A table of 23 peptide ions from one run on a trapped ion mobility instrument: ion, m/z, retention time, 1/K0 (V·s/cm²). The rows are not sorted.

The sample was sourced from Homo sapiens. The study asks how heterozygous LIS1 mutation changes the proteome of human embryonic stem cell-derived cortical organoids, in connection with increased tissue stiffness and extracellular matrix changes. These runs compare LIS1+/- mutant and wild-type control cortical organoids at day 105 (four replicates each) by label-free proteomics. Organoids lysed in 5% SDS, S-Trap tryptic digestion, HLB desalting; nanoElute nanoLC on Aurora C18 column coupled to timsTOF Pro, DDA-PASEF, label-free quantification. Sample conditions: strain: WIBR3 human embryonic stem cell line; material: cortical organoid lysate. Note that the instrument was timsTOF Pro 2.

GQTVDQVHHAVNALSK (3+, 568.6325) RT 26.9 min; 1/K0 = 0.806
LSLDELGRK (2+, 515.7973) RT 15.2 min; 1/K0 = 0.818
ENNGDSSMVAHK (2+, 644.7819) RT 3.4 min; 1/K0 = 0.915
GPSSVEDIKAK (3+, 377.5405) RT 10.3 min; 1/K0 = 0.694
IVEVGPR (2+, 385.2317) RT 14.9 min; 1/K0 = 0.685
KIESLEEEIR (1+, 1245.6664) RT 30.0 min; 1/K0 = 1.520
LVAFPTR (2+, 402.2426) RT 31.8 min; 1/K0 = 0.742
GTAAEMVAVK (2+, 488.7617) RT 21.5 min; 1/K0 = 0.780
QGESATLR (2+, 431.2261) RT 4.4 min; 1/K0 = 0.734
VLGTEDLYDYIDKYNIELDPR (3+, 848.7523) RT 81.2 min; 1/K0 = 0.956
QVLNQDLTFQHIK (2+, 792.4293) RT 42.2 min; 1/K0 = 1.011
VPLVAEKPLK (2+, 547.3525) RT 25.7 min; 1/K0 = 0.872
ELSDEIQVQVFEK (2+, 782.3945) RT 58.2 min; 1/K0 = 0.982
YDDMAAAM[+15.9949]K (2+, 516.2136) RT 11.1 min; 1/K0 = 0.816
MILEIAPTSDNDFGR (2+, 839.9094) RT 59.9 min; 1/K0 = 1.021
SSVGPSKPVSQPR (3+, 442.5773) RT 8.3 min; 1/K0 = 0.707
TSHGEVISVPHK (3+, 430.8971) RT 11.9 min; 1/K0 = 0.718
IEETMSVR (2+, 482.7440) RT 18.6 min; 1/K0 = 0.795
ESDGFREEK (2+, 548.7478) RT 3.5 min; 1/K0 = 0.834
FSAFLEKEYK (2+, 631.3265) RT 35.0 min; 1/K0 = 0.938
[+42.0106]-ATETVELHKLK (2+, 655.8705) RT 28.0 min; 1/K0 = 0.935
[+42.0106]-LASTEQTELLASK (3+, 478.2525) RT 48.8 min; 1/K0 = 0.711
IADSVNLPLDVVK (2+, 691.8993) RT 60.8 min; 1/K0 = 0.938